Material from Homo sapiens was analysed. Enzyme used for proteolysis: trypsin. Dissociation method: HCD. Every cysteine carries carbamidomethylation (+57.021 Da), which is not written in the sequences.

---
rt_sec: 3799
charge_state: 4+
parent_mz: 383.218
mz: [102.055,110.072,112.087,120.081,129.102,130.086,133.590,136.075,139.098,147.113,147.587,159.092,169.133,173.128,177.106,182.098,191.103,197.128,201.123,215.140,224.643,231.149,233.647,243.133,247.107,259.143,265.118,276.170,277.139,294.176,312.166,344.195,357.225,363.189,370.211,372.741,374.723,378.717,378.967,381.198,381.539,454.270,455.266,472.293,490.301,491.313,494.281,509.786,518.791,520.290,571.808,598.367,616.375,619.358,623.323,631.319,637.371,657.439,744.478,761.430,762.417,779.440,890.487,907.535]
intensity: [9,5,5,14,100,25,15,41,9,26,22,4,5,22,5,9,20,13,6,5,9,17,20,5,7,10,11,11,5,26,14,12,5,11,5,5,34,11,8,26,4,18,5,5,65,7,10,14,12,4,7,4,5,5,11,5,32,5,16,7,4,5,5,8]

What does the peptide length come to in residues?
12 amino acid residues.

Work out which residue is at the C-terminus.
Lysine [K].

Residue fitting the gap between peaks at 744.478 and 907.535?
A residue mass of 163.063, that of tyrosine (Y), matches the observed gap of 163.057.

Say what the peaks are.
  147.113 y1
  657.439 y5
  744.478 y6
  372.741 y6++
  907.535 y7
  454.270 y7++
  518.791 y8++
  344.195 y11++++
  147.587 b2++
  381.198 b3
  191.103 b3++
  494.281 b4
  623.323 b5
  312.166 b5++
  571.808 b9++
  381.539 b9+++
  129.102 y1-H2O
  130.086 y1-NH3
  509.786 y8-H2O++
  277.139 b2-NH3
  363.189 b3-H2O
  182.098 b3-H2O++
  378.717 parent-H2O++++
  357.225 internal-SLR
  520.290 internal-YSLR
  102.055 imm(E)
  110.072 imm(H)
  112.087 imm(R-NH3)
  136.075 imm(Y)
  378.967 parent-H2O++++ M+1

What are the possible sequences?
RHSLEYSLRIQK [99%]